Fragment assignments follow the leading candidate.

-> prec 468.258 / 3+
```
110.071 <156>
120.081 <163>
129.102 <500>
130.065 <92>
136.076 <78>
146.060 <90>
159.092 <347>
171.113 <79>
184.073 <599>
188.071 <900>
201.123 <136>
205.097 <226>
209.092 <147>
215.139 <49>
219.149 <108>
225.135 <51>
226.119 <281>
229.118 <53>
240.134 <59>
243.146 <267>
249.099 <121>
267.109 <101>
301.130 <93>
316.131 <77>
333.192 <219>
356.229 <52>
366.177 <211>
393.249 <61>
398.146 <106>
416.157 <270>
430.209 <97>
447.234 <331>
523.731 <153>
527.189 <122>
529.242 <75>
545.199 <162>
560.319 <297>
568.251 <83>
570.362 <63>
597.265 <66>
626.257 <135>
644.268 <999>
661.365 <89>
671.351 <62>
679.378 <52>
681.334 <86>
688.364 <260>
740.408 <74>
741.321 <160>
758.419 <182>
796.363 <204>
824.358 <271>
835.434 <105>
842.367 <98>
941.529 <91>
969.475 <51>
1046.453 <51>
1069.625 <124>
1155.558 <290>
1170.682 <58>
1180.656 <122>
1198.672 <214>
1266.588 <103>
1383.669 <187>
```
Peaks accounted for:
imm. W 159.09
y(1) 205.10
b(10) 1198.67
b(9) 1069.63
b(10)-H2O 1180.66
y(2)-H2O 316.13
b(5) 570.36
b(2)-H2O 240.13
Best hit: KEKAIKELEEW
Confidence: probable
Competing matches: none in contention
PTMs: none
Chemical formula: C64H103N15O20
Monoisotopic mass: 1401.7504 Da
Backbone bonds with an ion: 3 of 10
Source protein: Clathrin light chain A (CLTA, P09496)
Protein positions: 136-146
Precursor neutral mass: 1401.752 Da
Order taken from the database: K1-I5, K6-E9
Looks chimeric with: VEHYDPTINKW (3+, m/z 467.90): b(2) 229.12, y(2) 333.19, b(3) 366.18, y(3) 447.23, b(4) 529.24, y(4) 560.32, b(5) 644.27, y(5) 661.37, b(6) 741.32, y(6) 758.42, b(7) 842.37

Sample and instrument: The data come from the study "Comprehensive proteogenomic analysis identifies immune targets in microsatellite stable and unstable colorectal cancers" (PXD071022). Material from Homo sapiens was analysed. The sample: material: primary tumor tissue (sigmoid colon); clinical group: colon adenocarcinoma; extract: HLA class I peptides (W6/32 immunoprecipitation). The peptides went into the measurement without being digested by a protease. Spectra were acquired on Orbitrap Ascend.